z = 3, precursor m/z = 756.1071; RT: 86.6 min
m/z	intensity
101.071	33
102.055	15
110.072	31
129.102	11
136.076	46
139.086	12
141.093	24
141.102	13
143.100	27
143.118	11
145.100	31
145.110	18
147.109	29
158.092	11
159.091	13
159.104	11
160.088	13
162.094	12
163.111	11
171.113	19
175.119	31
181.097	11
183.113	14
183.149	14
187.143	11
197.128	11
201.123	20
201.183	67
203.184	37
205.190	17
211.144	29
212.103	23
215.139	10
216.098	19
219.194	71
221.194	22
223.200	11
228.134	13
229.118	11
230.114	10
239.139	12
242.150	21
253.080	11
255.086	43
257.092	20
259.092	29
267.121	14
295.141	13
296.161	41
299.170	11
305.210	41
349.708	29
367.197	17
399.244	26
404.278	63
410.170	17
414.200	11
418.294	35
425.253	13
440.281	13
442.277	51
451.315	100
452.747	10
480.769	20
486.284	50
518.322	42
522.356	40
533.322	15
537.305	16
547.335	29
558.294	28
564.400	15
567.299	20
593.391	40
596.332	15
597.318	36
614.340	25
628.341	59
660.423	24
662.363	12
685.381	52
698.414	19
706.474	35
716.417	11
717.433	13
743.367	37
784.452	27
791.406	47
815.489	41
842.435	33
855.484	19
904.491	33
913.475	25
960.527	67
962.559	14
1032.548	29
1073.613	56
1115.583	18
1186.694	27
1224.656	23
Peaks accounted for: y1 at 451.315, b1 at 404.278, b4 at 791.406, intact tag at 305.210, y3 at 593.391, y2 at 522.356, y4 at 706.474, b5 at 904.491, immonium Q at 101.071, b6 at 1032.548, b7-H2O at 1115.583, b2 at 533.322, immonium E at 102.055, b3 at 662.363
Peptide matches:
#1 [iTRAQ8plex]-VEEEIQTLSQVLAAK[iTRAQ8plex] [99%]
PTMs: an iTRAQ 8-plex tag on the N-terminus and an iTRAQ 8-plex tag on K15
Calculated monoisotopic mass: 2265.3041 Da
Precursor mass error: -2.1 ppm
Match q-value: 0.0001
Species: Homo sapiens
Precursor neutral mass: 2265.299 Da

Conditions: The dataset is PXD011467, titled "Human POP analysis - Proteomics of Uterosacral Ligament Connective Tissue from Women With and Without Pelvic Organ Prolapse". Sample origin: Homo sapiens. Recorded for this sample: material: uterosacral ligament connective tissue. Digested with trypsin. Tandem mass spectra were obtained on Q Exactive.